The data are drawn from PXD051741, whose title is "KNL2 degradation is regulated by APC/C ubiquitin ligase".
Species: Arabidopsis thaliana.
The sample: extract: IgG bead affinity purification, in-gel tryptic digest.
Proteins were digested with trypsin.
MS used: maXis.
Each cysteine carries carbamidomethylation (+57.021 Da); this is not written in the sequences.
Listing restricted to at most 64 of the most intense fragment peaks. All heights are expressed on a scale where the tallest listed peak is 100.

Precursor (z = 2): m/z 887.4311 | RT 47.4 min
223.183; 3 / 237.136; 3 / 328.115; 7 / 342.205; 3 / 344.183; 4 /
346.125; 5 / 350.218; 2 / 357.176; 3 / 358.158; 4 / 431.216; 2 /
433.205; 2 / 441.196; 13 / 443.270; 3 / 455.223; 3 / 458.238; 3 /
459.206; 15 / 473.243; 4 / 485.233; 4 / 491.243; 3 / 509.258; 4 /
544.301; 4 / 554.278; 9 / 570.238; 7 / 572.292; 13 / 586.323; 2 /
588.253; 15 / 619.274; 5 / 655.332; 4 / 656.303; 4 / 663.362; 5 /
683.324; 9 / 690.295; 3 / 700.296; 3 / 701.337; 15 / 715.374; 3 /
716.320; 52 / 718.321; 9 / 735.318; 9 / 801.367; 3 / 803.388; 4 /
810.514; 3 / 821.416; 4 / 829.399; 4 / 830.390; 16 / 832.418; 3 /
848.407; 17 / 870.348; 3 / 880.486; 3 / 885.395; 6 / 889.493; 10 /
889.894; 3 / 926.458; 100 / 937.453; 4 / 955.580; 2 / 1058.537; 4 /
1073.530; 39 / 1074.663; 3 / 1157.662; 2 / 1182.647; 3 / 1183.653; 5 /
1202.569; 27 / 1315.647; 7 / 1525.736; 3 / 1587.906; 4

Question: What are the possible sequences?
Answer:
#1 IDETLEFPLPGEEER, probability 99%

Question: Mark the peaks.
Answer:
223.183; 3 [unknown] / 237.136; 3 [unknown] / 328.115; 7 [DET-H2O internal] / 342.205; 3 [unknown] / 344.183; 4 [ETL internal] /
346.125; 5 [DET internal] / 350.218; 2 [unknown] / 357.176; 3 [unknown] / 358.158; 4 [b_3] / 431.216; 2 [a_4] /
433.205; 2 [y_3] / 441.196; 13 [b_4-H2O] / 443.270; 3 [unknown] / 455.223; 3 [y_8-NH3 2+] / 458.238; 3 [unknown] /
459.206; 15 [b_4] / 473.243; 4 [unknown] / 485.233; 4 [unknown] / 491.243; 3 [unknown] / 509.258; 4 [unknown] /
544.301; 4 [a_5] / 554.278; 9 [b_5-H2O] / 570.238; 7 [unknown] / 572.292; 13 [b_5] / 586.323; 2 [unknown] /
588.253; 15 [unknown] / 619.274; 5 [y_5] / 655.332; 4 [unknown] / 656.303; 4 [unknown] / 663.362; 5 [unknown] /
683.324; 9 [b_6-H2O] / 690.295; 3 [unknown] / 700.296; 3 [unknown] / 701.337; 15 [b_6] / 715.374; 3 [unknown] /
716.320; 52 [y_6] / 718.321; 9 [unknown] / 735.318; 9 [unknown] / 801.367; 3 [unknown] / 803.388; 4 [unknown] /
810.514; 3 [unknown] / 821.416; 4 [unknown] / 829.399; 4 [y_7] / 830.390; 16 [b_7-H2O] / 832.418; 3 [unknown] /
848.407; 17 [b_7] / 870.348; 3 [unknown] / 880.486; 3 [unknown] / 885.395; 6 [unknown] / 889.493; 10 [unknown] /
889.894; 3 [unknown] / 926.458; 100 [y_8] / 937.453; 4 [unknown] / 955.580; 2 [unknown] / 1058.537; 4 [b_9] /
1073.530; 39 [y_9] / 1074.663; 3 [unknown] / 1157.662; 2 [unknown] / 1182.647; 3 [unknown] / 1183.653; 5 [unknown] /
1202.569; 27 [y_10] / 1315.647; 7 [y_11] / 1525.736; 3 [unknown] / 1587.906; 4 [unknown]